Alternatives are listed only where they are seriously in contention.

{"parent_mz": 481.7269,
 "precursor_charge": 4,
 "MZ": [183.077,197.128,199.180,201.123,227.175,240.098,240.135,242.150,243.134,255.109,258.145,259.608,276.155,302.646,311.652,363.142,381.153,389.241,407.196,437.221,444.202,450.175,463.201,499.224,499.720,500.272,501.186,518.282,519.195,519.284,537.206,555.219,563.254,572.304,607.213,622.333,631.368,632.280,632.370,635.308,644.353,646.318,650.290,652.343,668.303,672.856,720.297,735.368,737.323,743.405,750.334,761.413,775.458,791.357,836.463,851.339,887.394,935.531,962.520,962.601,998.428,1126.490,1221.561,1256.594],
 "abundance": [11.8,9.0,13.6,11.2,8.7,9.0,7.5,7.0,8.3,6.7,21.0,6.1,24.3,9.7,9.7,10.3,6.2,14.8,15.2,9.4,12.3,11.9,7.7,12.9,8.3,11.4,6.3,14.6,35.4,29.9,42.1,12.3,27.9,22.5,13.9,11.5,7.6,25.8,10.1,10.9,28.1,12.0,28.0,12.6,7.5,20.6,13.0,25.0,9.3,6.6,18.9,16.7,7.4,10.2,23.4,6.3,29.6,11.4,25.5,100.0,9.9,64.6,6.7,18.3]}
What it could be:
1) ENHSSIIQQHDDIMEK, 0.99
Elemental formula: C79H126N24O30S | Calculated mass: 1922.8792 Da | Matched intensity: 37% | Bond coverage: 8 of 15 | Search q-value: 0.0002 | Protein match: Protein MLP1 (MLP1, Q02455) | Neutral mass: 1922.878 Da
Assignments: 258.145 y2-H2O+, 276.155 y2+, 363.142 b3-H2O+, 381.153 b3+, 407.196 y3+, 444.202 y7++, 450.175 b4-H2O+, 499.224 y8-H2O++, 499.720 y8-NH3++, 537.206 b5-H2O+, 555.219 b5+, 563.254 y9-H2O++, 635.308 y5+, 650.290 b6-H2O+, 668.303 b6+, 750.334 y6+, 887.394 y7+, 998.428 y8-NH3+, 1126.490 y9-NH3+, 1256.594 y10+

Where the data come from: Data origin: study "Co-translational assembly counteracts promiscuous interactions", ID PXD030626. Sample organism: Saccharomyces cerevisiae. Conditions of this sample: material: affinity pull-down eluate. Proteins were digested with trypsin. Analysis was carried out on Orbitrap Fusion Lumos. The software merged each recognised isotope cluster into one peak at charge 1.